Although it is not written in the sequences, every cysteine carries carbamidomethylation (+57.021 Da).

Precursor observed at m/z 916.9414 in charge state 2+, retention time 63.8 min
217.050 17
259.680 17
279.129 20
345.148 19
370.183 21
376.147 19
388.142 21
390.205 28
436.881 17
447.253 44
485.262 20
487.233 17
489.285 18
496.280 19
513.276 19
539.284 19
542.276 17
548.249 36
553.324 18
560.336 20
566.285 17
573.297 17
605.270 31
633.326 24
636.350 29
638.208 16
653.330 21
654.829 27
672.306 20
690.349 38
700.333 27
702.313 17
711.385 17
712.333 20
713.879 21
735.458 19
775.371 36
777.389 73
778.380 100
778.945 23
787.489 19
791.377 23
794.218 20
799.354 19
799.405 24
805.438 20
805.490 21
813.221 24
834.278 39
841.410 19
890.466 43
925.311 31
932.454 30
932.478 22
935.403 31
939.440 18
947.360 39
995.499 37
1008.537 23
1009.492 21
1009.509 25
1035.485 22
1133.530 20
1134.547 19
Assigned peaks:
548.249 → y4
605.270 → y5 +G
775.371 → y7 +GL
935.403 → y8 +C
1133.530 → y10 +VV
390.205 → b3 +IFE
700.333 → b5 +YF
799.405 → b6 +V
Peptide: IFEYFVVCGLGPEM[Oxidation]R, probability 90%
PTMs: oxidation on M14 | Theoretical neutral mass: 1831.8637 Da | Intensity explained: 14% | Precursor neutral mass: 1831.868 Da | Order not shown by the fragments: I1-E3, Y4-F5, G9-L10, P12-R15

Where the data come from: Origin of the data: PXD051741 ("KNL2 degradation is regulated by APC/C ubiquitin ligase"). The sample was taken from Arabidopsis thaliana. Sample details: extract: IgG bead affinity purification, in-gel tryptic digest. Digestion protease: trypsin. For these measurements the instrument was maXis.